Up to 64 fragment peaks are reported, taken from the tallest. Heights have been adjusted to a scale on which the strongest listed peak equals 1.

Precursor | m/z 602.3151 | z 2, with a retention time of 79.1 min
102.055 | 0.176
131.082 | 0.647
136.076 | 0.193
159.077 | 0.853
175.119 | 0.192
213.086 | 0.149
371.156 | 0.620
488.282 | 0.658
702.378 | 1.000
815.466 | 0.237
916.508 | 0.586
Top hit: SAETIVDALER - 0.99
Mods: none | Formula: C50H86N14O20 | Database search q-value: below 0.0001 | Precursor neutral mass: 1202.616 Da | Order taken from the database: S1-A2, V6-D7, A8-E10
Assigned peaks: imm E 102.055 | a2 131.082 | b2 159.077 | y1 175.119 | b4-H2O 371.156 | y4 488.282 | y6 702.378 | y7 815.466 | y8 916.508

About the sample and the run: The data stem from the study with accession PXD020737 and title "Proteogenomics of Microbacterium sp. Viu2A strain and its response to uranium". Taxonomy: Microbacterium sp. The sample: strain: Viu2A. The digesting enzyme was trypsin. Analysis was carried out on Q Exactive HF.